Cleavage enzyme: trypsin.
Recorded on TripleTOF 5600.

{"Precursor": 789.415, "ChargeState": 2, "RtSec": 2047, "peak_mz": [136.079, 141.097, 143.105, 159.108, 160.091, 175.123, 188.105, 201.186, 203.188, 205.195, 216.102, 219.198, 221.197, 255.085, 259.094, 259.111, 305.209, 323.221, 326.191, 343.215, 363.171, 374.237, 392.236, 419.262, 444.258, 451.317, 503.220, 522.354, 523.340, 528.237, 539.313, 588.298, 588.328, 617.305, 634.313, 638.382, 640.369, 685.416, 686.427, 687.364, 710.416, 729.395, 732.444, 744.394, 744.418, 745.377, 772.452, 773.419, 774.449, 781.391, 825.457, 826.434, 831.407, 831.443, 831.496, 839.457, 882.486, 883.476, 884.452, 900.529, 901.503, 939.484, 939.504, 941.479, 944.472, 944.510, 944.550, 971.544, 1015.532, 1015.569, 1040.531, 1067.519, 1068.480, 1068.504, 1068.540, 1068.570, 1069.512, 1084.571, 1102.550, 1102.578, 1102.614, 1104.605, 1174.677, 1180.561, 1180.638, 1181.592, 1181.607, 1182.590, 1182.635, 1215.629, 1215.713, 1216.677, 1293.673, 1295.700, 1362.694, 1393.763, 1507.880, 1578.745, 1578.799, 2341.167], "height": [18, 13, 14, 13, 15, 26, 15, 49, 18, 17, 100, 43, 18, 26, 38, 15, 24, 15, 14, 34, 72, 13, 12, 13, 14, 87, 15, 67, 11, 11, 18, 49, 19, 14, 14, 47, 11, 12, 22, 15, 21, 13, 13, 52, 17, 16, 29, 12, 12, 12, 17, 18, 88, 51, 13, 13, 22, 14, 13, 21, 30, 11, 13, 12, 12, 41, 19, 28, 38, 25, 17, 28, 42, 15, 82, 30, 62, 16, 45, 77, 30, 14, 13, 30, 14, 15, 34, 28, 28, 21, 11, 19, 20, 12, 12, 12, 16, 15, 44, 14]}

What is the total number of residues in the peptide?
16 amino acid residues.

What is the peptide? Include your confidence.
TNFLSALSGVGSTPAR - secure, 99%

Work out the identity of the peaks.
175.123 = y1; 188.105 = a2; 216.102 = b2; 326.191 = y3-17; 343.215 = y3; 363.171 = b3; 444.258 = y4; 617.305 = b6-17; 634.313 = b6; 729.395 = b7-18; 744.394 = y8; 831.443 = y9; 944.510 = y10; 1015.569 = y11; 1084.571 = y12-18; 1102.578 = y12